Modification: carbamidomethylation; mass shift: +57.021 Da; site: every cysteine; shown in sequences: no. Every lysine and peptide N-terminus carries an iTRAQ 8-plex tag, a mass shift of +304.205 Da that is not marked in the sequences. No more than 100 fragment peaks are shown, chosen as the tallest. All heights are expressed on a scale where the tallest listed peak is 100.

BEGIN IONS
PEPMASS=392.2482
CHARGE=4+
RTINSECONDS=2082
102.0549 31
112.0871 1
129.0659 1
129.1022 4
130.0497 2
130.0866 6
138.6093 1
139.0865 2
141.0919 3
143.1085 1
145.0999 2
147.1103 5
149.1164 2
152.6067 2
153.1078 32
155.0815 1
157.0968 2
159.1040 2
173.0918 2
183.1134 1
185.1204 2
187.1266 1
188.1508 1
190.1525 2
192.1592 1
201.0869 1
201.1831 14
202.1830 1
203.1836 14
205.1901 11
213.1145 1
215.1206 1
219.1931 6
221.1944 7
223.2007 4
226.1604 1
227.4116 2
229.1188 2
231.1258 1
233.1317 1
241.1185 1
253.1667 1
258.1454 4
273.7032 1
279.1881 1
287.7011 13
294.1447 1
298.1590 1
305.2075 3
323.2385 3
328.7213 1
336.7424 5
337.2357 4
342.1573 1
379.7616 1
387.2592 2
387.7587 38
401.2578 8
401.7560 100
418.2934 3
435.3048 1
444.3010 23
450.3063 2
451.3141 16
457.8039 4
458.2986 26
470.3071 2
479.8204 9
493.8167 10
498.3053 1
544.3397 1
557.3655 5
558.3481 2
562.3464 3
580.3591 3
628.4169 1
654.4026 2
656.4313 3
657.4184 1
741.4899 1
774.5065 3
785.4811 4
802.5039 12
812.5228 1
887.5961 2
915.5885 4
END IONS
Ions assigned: 451.3141 -> y1 +K; 226.1604 -> y1++; 580.3591 -> y2 +E; 418.2934 -> b1 +L; 287.7011 -> b2++ +R; 337.2357 -> b3++ +V; 802.5039 -> b4 +E; 401.7560 -> b4++; 915.5885 -> b5 +L; 458.2986 -> b5++; 493.8167 -> b6++ +A; 562.3464 -> y2-H2O; 557.3655 -> b2-NH3; 279.1881 -> b2-NH3++; 656.4313 -> b3-NH3; 328.7213 -> b3-NH3++; 785.4811 -> b4-NH3; 774.5065 -> a4; 887.5961 -> a5; 173.0918 -> internal AE-CO; 201.0869 -> internal AE; 229.1188 -> internal VE; 102.0549 -> immonium E; 112.0871 -> immonium R-NH3
Best match: LRVELAEK - 99%
PTMs: only the fixed ones
Elemental formula: C56[13C]14H124N18[15N]2O19
Monoisotopic mass: 1564.9762 Da
Intensity explained: 49%

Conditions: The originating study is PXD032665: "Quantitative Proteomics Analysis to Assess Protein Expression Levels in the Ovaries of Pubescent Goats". The sample was taken from Capra hircus. Sample conditions: strain: Anhui white goat; material: ovary; itraq mix: prepubertal and pubertal ovaries. Peptides were generated by digestion with trypsin. The instrument used was Q Exactive HF.